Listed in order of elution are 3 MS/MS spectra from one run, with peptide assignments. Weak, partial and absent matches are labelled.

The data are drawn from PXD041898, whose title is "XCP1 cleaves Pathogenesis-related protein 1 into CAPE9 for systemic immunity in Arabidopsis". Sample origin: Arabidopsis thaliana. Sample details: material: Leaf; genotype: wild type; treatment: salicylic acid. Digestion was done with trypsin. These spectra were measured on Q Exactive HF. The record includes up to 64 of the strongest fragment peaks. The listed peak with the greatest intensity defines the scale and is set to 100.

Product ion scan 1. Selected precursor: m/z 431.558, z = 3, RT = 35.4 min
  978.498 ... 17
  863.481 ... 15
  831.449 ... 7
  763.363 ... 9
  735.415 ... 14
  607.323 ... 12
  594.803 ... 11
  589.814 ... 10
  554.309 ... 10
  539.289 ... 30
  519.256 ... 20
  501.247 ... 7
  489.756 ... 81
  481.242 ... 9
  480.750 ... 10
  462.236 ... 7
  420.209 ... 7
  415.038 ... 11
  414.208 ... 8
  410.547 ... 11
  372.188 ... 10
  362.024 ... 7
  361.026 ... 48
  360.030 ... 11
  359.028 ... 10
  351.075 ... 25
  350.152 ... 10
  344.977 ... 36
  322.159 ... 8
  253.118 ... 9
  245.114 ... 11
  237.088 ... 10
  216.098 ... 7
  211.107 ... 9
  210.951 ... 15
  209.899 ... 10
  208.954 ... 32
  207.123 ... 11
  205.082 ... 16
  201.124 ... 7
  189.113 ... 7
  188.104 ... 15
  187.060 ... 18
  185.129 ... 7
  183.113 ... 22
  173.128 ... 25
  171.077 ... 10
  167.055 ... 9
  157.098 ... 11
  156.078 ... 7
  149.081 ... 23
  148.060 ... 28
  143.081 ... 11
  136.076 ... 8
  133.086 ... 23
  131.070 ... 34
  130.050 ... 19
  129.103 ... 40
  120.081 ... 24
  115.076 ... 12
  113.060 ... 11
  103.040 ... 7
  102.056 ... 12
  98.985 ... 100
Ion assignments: 102.06 [imm. E] | 120.08 [imm. F] | 130.05 [y1-H2O+] | 148.06 [y1+] | 188.10 [a2+] | 205.08 [y2+] | 216.10 [b2+] | 372.19 [DGAK internal] | 480.75 [y9-H2O++] | 481.24 [y9-NH3++] | 489.76 [y9++] | 539.29 [y10++] | 589.81 [y11++] | 607.32 [y5+] | 735.42 [y6+] | 863.48 [y8+] | 978.50 [y9+]
Peptide call: NTVDGAKRVFGE (confidence 99%)
Elemental formula: C55H89N17O19
Share of listed intensity explained: 30%
Cleavages seen: 8 of 11

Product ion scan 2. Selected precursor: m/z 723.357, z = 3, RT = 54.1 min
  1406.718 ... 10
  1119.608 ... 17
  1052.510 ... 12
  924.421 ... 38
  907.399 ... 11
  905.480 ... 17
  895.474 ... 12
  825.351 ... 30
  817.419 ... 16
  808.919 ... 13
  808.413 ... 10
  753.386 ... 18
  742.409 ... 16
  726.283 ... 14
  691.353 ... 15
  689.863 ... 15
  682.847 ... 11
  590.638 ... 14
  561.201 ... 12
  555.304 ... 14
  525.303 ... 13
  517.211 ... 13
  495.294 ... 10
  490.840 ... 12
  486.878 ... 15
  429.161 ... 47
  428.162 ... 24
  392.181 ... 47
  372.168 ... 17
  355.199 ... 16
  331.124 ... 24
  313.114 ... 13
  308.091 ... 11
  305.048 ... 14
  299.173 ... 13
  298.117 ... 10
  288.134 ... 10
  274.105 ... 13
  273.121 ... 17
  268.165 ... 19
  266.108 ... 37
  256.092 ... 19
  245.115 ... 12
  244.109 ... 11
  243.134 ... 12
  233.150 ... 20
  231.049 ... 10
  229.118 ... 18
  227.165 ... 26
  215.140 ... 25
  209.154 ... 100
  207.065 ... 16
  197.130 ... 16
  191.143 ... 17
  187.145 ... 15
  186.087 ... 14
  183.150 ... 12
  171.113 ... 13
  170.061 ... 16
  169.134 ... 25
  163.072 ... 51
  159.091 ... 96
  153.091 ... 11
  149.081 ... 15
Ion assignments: no ion series assigned
Peptide call: unidentified

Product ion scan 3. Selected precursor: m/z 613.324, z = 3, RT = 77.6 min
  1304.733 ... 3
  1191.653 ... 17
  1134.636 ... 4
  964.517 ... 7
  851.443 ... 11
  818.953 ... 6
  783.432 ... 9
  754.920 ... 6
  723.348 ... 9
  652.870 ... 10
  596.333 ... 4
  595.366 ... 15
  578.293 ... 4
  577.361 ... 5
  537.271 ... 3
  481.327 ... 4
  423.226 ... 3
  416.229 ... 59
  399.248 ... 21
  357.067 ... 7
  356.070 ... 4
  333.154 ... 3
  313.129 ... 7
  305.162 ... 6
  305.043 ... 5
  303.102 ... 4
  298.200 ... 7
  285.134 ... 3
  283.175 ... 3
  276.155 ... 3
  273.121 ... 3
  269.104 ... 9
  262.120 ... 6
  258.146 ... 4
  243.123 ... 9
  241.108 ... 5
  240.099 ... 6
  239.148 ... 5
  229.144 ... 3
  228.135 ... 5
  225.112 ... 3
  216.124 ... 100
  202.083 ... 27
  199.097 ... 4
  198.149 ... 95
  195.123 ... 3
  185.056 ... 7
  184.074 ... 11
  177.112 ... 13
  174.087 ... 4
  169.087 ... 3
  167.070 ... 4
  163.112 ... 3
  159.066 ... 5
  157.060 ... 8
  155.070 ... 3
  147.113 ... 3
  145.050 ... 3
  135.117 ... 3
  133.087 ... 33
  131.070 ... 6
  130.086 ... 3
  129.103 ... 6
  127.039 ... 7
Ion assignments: 129.10 [y1-H2O+] | 130.09 [y1-NH3+] | 147.11 [y1+] | 174.09 [a2+] | 184.07 [b2-H2O+] | 185.06 [b2-NH3+] | 202.08 [b2+] | 228.14 [LGG internal] | 258.15 [y2-H2O+] | 262.12 [GGF internal] | 273.12 [b3+] | 276.16 [y2+] | 333.15 [AGGF internal] | 423.23 [y3+] | 537.27 [y4+] | 596.33 [y10++] | 652.87 [y11++] | 723.35 [y5+] | 754.92 [y13++] | 783.43 [y14++] | 818.95 [y15++] | 851.44 [y6+] | 964.52 [y7+] | 1134.64 [y9+] | 1191.65 [y10+] | 1304.73 [y11+]
Peptide call: SNAGGFLGGLIKWNFEK (confidence 99%)
Elemental formula: C86H128N22O23
Share of listed intensity explained: 26%
Cleavages seen: 13 of 16